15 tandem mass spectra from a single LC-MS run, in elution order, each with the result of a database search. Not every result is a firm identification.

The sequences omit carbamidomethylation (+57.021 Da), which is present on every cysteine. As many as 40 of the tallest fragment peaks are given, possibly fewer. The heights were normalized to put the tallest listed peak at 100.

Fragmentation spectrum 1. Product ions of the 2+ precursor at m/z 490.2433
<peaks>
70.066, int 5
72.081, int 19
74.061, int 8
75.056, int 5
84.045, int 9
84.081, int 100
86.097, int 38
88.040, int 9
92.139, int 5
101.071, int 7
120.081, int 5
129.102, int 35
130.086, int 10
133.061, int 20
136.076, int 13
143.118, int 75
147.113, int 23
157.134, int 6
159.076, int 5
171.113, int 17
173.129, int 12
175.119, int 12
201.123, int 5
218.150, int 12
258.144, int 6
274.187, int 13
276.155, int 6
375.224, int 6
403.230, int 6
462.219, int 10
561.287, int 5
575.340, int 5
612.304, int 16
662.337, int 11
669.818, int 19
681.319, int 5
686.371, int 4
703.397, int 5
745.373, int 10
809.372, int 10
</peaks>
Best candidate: GIM[Oxidation]TVDEAK
Certainty: 99%
PTMs: oxidation on M3; Matched intensity: 69%; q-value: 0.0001; Order not fixed by the main ion series: G1-I2, D6-E7
Annotation: 72.08 = imm. V | 74.06 = imm. T | 84.05 = imm. E-H2O | 84.08 = imm. K-NH3 | 86.10 = imm. L/I | 88.04 = imm. D | 129.10 = y1-H2O | 130.09 = y1-NH3 | 143.12 = a2 | 147.11 = y1 | 171.11 = b2 | 201.12 = y2-NH3 | 218.15 = y2 | 462.22 = y4 | 561.29 = y5 | 662.34 = y6 | 745.37 = y7-CH4SO | 809.37 = y7

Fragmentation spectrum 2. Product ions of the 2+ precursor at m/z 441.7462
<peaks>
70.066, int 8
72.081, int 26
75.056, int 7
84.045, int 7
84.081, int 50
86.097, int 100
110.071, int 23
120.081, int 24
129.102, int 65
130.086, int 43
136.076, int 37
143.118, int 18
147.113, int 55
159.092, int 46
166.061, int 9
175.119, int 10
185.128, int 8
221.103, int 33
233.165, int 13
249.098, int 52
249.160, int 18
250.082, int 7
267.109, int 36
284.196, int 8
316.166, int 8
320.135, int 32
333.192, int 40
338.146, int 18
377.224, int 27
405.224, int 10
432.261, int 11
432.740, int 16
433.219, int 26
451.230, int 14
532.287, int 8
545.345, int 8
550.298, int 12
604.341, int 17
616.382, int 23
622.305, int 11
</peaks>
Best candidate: EHALVWK
Certainty: 95%
PTMs: none; Matched intensity: 77%; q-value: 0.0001; Order not fixed by the main ion series: none
Annotation: 72.08 = imm. V | 84.05 = imm. E-H2O | 84.08 = imm. K-NH3 | 86.10 = imm. L/I | 110.07 = imm. H | 129.10 = y1-H2O | 130.09 = y1-NH3 | 147.11 = y1 | 159.09 = imm. W | 185.13 = internal-AL | 249.10 = b2-H2O | 267.11 = b2 | 284.20 = internal-ALV | 316.17 = y2-NH3 | 320.14 = b3-H2O | 333.19 = y2 | 338.15 = b3 | 377.22 = y6(2+) | 432.26 = y3 | 432.74 = parent-H2O(2+) | 433.22 = b4-H2O | 451.23 = b4 | 532.29 = b5-H2O | 545.35 = y4 | 550.30 = b5 | 616.38 = y5

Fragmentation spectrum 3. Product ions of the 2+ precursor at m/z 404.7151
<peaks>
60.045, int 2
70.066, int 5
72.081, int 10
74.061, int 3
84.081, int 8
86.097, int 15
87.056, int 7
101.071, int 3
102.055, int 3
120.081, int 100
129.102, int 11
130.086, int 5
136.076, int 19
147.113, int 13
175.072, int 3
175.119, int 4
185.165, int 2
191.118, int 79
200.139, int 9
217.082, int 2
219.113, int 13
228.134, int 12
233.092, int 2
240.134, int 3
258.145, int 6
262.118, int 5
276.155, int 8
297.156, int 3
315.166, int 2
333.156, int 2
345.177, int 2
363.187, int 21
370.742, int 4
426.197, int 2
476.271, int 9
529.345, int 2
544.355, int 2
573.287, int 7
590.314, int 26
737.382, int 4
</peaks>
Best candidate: AFNLSEK
Certainty: 99%
PTMs: none; Matched intensity: 86%; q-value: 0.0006; Order not fixed by the main ion series: none
Annotation: 60.05 = imm. S | 84.08 = imm. K-NH3 | 86.10 = imm. L/I | 87.06 = imm. N | 102.06 = imm. E | 120.08 = imm. F | 129.10 = y1-H2O | 130.09 = y1-NH3 | 147.11 = y1 | 191.12 = a2 | 200.14 = internal-NL-CO | 217.08 = internal-SE | 219.11 = b2 | 228.13 = internal-NL | 258.15 = y2-H2O | 262.12 = internal-FN | 276.16 = y2 | 297.16 = internal-NLS-H2O | 315.17 = internal-NLS | 333.16 = b3 | 345.18 = y3-H2O | 363.19 = y3 | 476.27 = y4 | 573.29 = y5-NH3 | 590.31 = y5 | 737.38 = y6

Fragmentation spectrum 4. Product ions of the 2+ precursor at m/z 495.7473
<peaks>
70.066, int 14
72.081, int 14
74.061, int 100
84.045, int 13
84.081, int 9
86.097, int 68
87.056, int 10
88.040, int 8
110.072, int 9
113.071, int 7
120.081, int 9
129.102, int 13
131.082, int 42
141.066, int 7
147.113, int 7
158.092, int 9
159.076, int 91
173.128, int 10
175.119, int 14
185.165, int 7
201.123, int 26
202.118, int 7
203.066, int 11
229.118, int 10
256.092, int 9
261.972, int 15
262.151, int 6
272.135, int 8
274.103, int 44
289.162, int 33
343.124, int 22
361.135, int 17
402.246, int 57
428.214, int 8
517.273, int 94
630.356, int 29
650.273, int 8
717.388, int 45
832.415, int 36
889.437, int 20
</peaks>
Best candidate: TGDSIDLGGR
Certainty: 99%
PTMs: none; Matched intensity: 84%; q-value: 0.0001; Order not fixed by the main ion series: none
Annotation: 74.06 = a1 | 86.10 = imm. L/I | 88.04 = imm. D | 131.08 = a2 | 141.07 = b2-H2O | 158.09 = y1-NH3 | 159.08 = b2 | 173.13 = internal-SI-CO | 175.12 = y1 | 201.12 = internal-SI | 203.07 = internal-DS | 229.12 = internal-ID | 256.09 = b3-H2O | 272.14 = y3-NH3 | 274.10 = b3 | 289.16 = y3 | 343.12 = b4-H2O | 361.14 = b4 | 402.25 = y4 | 517.27 = y5 | 630.36 = y6 | 717.39 = y7 | 832.42 = y8 | 889.44 = y9

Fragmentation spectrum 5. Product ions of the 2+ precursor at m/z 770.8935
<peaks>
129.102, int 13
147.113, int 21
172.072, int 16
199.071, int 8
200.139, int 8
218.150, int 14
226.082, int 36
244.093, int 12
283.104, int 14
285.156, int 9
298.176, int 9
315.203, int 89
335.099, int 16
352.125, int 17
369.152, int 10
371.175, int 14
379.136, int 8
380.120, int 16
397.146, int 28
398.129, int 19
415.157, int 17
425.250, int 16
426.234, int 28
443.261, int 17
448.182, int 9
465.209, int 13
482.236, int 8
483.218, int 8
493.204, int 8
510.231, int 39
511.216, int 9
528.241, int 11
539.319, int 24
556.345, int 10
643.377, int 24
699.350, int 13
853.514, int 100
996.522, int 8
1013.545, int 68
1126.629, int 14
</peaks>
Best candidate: ENGNICPLSIQPAK
Certainty: 99%
PTMs: only the fixed ones; Matched intensity: 84%; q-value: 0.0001; Order not fixed by the main ion series: E1-N2, G3-N4, P7-L8
Annotation: 129.10 = y1-H2O | 147.11 = y1 | 172.07 = internal-NG | 200.14 = y2-H2O | 218.15 = y2 | 226.08 = b2-H2O | 244.09 = b2 | 283.10 = b3-H2O | 285.16 = internal-GNI | 298.18 = y3-NH3 | 315.20 = y3 | 371.18 = internal-ICP | 397.15 = b4-H2O | 398.13 = b4-NH3 | 415.16 = b4 | 425.25 = y4-H2O | 426.23 = y4-NH3 | 443.26 = y4 | 510.23 = b5-H2O | 511.22 = b5-NH3 | 528.24 = b5 | 539.32 = y5-NH3 | 556.35 = y5 | 643.38 = y6 | 853.51 = y8 | 996.52 = y9-NH3 | 1013.55 = y9 | 1126.63 = y10

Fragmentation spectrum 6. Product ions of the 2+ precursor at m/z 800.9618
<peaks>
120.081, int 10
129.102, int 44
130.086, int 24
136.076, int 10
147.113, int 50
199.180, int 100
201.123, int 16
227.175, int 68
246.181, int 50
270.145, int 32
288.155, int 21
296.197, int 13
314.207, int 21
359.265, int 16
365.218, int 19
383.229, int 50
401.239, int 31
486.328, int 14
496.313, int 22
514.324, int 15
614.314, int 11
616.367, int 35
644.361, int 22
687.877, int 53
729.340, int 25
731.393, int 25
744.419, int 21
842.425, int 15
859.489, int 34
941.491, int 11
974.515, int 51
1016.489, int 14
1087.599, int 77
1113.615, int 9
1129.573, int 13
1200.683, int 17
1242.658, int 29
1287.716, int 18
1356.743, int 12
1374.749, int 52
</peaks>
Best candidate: ILSSILDKDGAEIVK
Certainty: 99%
PTMs: none; Matched intensity: 89%; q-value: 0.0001; Order not fixed by the main ion series: G10-A11
Annotation: 129.10 = y1-H2O | 130.09 = y1-NH3 | 147.11 = y1 | 199.18 = a2 | 201.12 = internal-LS | 227.18 = b2 | 246.18 = y2 | 270.15 = internal-LSS-H2O | 288.16 = internal-LSS | 296.20 = b3-H2O | 314.21 = b3 | 359.27 = y3 | 383.23 = b4-H2O | 401.24 = b4 | 486.33 = a5 | 496.31 = b5-H2O | 514.32 = b5 | 616.37 = y6 | 644.36 = y12(2+) | 687.88 = y13(2+) | 731.39 = y7 | 744.42 = y14(2+) | 859.49 = y8 | 974.52 = y9 | 1087.60 = y10 | 1113.62 = b11 | 1200.68 = y11 | 1242.66 = b12 | 1287.72 = y12 | 1356.74 = y13-H2O | 1374.75 = y13

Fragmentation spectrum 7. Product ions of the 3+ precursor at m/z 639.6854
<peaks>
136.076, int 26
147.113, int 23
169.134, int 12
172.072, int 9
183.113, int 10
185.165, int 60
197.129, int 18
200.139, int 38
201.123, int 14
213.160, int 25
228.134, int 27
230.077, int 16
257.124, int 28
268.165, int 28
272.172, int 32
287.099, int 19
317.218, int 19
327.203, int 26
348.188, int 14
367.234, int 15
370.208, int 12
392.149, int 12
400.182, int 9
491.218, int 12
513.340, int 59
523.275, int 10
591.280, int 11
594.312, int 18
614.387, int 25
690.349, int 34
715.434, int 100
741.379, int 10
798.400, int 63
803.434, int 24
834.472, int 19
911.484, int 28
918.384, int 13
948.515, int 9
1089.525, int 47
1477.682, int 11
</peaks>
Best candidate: GAQLIFTTHNPIYLSNK
Certainty: 90%
PTMs: none; Matched intensity: 13%; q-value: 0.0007; Order not fixed by the main ion series: G1-Q3, I5-H9, P11-L14, S15-N16
Annotation: 136.08 = imm. Y | 147.11 = y1 | 257.12 = b3 | 348.19 = y3 | 370.21 = b4 | 834.47 = y7 | 948.52 = y8

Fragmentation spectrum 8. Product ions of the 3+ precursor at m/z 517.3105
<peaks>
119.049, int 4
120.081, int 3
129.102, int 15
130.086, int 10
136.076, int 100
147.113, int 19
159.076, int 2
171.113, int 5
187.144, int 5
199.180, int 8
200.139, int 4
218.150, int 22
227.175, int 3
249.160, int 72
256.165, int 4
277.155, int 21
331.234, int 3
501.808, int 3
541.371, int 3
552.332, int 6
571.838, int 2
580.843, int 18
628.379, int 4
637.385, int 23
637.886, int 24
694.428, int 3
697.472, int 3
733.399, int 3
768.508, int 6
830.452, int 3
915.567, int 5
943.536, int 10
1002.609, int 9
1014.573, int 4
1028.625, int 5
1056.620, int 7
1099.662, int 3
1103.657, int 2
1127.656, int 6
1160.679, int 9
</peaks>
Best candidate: YLLGTSFARPLIAK
Certainty: 99%
PTMs: none; Matched intensity: 87%; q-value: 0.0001; Order not fixed by the main ion series: Y1-L2, S6-F7, P10-L11
Annotation: 120.08 = imm. F | 129.10 = y1-H2O | 130.09 = y1-NH3 | 136.08 = imm. Y | 147.11 = y1 | 159.08 = internal-GT | 171.11 = internal-LG | 199.18 = internal-LL-CO | 200.14 = y2-H2O | 218.15 = y2 | 227.18 = internal-LL | 249.16 = a2 | 277.16 = b2 | 331.23 = y3 | 501.81 = y9(2+) | 541.37 = y5 | 552.33 = y10(2+) | 571.84 = y11-H2O(2+) | 580.84 = y11(2+) | 628.38 = y12-H2O(2+) | 637.39 = y12(2+) | 637.89 = y12(2+) iso1 | 697.47 = y6 | 768.51 = y7 | 1002.61 = y9 | 1103.66 = y10 | 1160.68 = y11

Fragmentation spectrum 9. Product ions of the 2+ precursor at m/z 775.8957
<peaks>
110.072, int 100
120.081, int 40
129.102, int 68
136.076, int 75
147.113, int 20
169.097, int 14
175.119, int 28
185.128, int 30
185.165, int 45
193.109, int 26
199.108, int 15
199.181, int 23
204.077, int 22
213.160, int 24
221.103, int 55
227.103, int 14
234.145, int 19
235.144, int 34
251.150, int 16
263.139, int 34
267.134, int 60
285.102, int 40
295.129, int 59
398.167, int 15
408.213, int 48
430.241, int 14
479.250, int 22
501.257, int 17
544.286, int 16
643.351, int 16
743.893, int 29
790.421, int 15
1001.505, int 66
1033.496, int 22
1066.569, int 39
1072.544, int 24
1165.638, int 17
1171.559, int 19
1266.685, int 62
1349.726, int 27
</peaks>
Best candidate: HM[Oxidation]TVFENIAFGLR
Certainty: 90%
PTMs: oxidation on M2; Matched intensity: 33%; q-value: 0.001; Order not fixed by the main ion series: H1-M2, F5-L12
Annotation: 110.07 = imm. H | 120.08 = imm. F | 175.12 = y1 | 221.10 = b2-CH4SO | 285.10 = b2 | 743.89 = parent-CH4SO(2+) | 1066.57 = y9 | 1165.64 = y10 | 1266.69 = y11 | 1349.73 = y12-CH4SO

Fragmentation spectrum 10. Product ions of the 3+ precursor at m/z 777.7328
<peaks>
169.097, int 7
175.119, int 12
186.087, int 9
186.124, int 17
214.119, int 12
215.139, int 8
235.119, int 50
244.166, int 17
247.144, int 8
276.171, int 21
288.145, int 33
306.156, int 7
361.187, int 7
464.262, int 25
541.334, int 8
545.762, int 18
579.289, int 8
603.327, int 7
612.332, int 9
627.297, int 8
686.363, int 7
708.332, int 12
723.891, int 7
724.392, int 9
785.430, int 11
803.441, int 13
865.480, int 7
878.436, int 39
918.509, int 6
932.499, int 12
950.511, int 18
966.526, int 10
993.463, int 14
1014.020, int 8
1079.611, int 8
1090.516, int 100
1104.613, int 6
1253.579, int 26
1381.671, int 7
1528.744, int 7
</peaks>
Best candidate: HPAPTLSVFKYPDGIEDAAFR
Certainty: 99%
PTMs: none; Matched intensity: 77%; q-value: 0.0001; Order not fixed by the main ion series: H1-P2, P4-V8, G14-I15, A18-F20
Annotation: 169.10 = internal-PA | 175.12 = y1 | 215.14 = internal-TL | 235.12 = b2 | 247.14 = internal-VF | 276.17 = internal-FK | 288.15 = b3-H2O | 306.16 = b3 | 464.26 = y4 | 545.76 = y10(2+) | 579.29 = y5 | 612.33 = b11-H2O(2+) | 627.30 = y11(2+) | 686.36 = b7-H2O | 708.33 = y6 | 785.43 = b8-H2O | 803.44 = b8 | 878.44 = y8 | 932.50 = b9-H2O | 950.51 = b9 | 993.46 = y9 | 1090.52 = y10 | 1253.58 = y11 | 1381.67 = y12 | 1528.74 = y13

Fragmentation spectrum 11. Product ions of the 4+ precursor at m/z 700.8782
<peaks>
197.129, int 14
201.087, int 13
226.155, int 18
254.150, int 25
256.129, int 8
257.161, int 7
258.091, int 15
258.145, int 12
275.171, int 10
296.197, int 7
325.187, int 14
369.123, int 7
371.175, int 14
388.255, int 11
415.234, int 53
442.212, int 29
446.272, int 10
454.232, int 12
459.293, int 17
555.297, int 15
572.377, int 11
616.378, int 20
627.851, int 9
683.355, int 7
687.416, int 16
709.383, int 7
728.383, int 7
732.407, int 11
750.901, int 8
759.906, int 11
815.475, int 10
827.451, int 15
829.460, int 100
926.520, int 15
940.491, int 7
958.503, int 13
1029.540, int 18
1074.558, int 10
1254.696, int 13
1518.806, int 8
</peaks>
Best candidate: VPVSTKEELSLAYTPGVAEPCLAIQK
Certainty: 99%
PTMs: only the fixed ones; Matched intensity: 79%; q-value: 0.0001; Order not fixed by the main ion series: V1-P2, S4-A12, P15-V17, Q25-K26
Annotation: 197.13 = b2 | 201.09 = internal-AE | 254.15 = internal-PGV | 256.13 = internal-TPG | 257.16 = y2-H2O | 258.09 = internal-PC | 258.15 = y2-NH3 | 275.17 = y2 | 296.20 = b3 | 325.19 = internal-PGVA | 371.18 = internal-PCL | 388.26 = y3 | 415.23 = y7(2+) | 442.21 = internal-PCLA | 454.23 = internal-PGVAE | 459.29 = y4 | 555.30 = internal-PCLAI | 572.38 = y5 | 627.85 = b12(2+) | 683.36 = internal-PCLAIQ | 709.38 = b13(2+) | 732.41 = y6 | 750.90 = b14-H2O(2+) | 759.91 = b14(2+) | 829.46 = y7 | 940.49 = y8-H2O | 958.50 = y8 | 1029.54 = y9 | 1254.70 = b12 | 1518.81 = b14

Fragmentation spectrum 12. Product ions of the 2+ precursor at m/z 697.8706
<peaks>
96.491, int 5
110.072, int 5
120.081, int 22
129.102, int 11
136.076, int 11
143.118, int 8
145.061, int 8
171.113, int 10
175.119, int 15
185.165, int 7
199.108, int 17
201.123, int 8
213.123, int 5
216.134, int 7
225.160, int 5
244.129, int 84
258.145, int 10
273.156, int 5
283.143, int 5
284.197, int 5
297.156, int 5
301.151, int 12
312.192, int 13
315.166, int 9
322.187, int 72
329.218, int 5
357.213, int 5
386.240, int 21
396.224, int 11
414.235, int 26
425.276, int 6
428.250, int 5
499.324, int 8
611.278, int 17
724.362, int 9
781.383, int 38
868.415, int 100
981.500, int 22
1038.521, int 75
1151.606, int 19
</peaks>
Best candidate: SGVLGISGISSDFR
Certainty: 75%
Other candidates: SGVLGLSGISSDFR (20%)
Annotation, taking the likeliest candidate: 120.08 = imm. F | 143.12 = internal-LG-CO | 145.06 = b2 | 171.11 = internal-LG | 175.12 = y1 | 201.12 = internal-IS | 216.13 = a3 | 244.13 = b3 | 258.15 = internal-GIS | 284.20 = internal-LGI | 315.17 = internal-GISG | 322.19 = y2 | 329.22 = a4 | 357.21 = b4 | 386.24 = a5 | 396.22 = b5-H2O | 414.24 = b5 | 611.28 = y5 | 724.36 = y6 | 781.38 = y7 | 868.42 = y8 | 981.50 = y9 | 1038.52 = y10 | 1151.61 = y11

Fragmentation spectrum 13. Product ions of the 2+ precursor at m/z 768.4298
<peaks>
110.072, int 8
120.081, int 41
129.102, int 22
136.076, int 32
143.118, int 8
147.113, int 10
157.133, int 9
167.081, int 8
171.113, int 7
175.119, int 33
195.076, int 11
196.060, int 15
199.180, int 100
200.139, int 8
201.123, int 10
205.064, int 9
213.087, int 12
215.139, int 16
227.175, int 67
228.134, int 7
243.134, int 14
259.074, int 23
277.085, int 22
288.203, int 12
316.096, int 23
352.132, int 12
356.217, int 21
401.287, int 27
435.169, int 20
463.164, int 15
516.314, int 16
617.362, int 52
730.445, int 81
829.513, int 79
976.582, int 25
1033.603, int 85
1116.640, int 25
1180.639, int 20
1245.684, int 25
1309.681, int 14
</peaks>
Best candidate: LLEM[Oxidation]GFVITDIIR
Certainty: 99%
PTMs: oxidation on M4; Matched intensity: 78%; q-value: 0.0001; Order not fixed by the main ion series: none
Annotation: 120.08 = imm. F | 175.12 = y1 | 199.18 = a2 | 205.06 = internal-M[Oxidation]G | 215.14 = internal-IT | 227.18 = b2 | 243.13 = internal-LE | 259.07 = internal-EM[Oxidation]-H2O | 277.09 = internal-EM[Oxidation] | 288.20 = y2 | 352.13 = internal-M[Oxidation]GF | 356.22 = b3 | 401.29 = y3 | 516.31 = y4 | 617.36 = y5 | 730.45 = y6 | 829.51 = y7 | 976.58 = y8 | 1033.60 = y9 | 1116.64 = y10-CH4SO | 1180.64 = y10 | 1245.68 = y11-CH4SO | 1309.68 = y11

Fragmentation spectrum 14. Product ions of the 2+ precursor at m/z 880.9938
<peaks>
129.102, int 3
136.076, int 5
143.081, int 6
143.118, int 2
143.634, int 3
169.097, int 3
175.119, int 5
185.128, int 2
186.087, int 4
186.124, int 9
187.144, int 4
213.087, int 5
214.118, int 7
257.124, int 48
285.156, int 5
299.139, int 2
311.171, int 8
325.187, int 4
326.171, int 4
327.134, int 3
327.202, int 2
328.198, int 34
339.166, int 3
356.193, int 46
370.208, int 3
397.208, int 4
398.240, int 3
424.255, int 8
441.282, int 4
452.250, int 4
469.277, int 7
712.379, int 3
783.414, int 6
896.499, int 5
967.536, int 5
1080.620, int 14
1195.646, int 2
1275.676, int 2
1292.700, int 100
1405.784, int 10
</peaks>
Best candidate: AANIVPDLAIAQFYVR
Certainty: 99%
PTMs: none; Matched intensity: 63%; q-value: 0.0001; Order not fixed by the main ion series: Q12-V15
Annotation: 136.08 = imm. Y | 143.08 = b2 | 175.12 = y1 | 185.13 = internal-LA | 186.09 = internal-AN | 213.09 = internal-PD | 257.12 = b3 | 326.17 = internal-PDL | 327.20 = internal-NIV | 370.21 = b4 | 397.21 = internal-PDLA | 398.24 = internal-ANIV | 424.26 = internal-NIVP | 441.28 = a5 | 452.25 = b5-NH3 | 469.28 = b5 | 712.38 = y5 | 783.41 = y6 | 896.50 = y7 | 967.54 = y8 | 1080.62 = y9 | 1195.65 = y10 | 1275.68 = y11-NH3 | 1292.70 = y11

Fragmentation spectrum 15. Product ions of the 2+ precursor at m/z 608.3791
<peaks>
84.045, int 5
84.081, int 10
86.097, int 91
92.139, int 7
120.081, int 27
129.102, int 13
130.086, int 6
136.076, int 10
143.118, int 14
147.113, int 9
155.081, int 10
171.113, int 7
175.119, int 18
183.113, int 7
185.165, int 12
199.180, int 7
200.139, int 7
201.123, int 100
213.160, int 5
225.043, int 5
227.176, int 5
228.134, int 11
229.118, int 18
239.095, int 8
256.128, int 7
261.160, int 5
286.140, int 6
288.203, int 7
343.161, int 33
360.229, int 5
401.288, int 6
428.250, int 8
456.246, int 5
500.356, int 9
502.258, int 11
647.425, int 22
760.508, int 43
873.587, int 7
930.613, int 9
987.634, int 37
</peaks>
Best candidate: DLGGIIFVLLR
Certainty: 99%
PTMs: none; Matched intensity: 82%; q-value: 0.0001; Order not fixed by the main ion series: D1-L2
Annotation: 86.10 = imm. L/I | 120.08 = imm. F | 143.12 = internal-LG-CO | 171.11 = internal-LG | 175.12 = y1 | 185.17 = internal-VL-CO | 199.18 = internal-II-CO | 201.12 = a2 | 213.16 = internal-VL | 227.18 = internal-II | 228.13 = internal-LGG | 229.12 = b2 | 261.16 = internal-IF | 286.14 = b3 | 288.20 = y2 | 343.16 = b4 | 360.23 = internal-IFV | 401.29 = y3 | 428.25 = a5 | 456.25 = b5 | 500.36 = y4 | 647.43 = y5 | 760.51 = y6 | 873.59 = y7 | 930.61 = y8 | 987.63 = y9

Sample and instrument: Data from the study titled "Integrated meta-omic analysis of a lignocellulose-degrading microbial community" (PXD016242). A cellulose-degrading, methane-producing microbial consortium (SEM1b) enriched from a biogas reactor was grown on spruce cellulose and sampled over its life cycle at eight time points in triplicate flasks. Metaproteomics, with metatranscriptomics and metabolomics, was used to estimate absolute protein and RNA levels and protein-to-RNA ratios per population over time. The sample: organism: SEM1b microbial consortium (Ruminiclostridium thermocellum, Coprothermobacter proteolyticus, Methanothermobacter thermautotrophicus and others); material: cells from culture; medium: spruce cellulose medium; time: 23 h. Peptides were produced with trypsin as the protease. Which instrument and fragmentation? Q Exactive and HCD.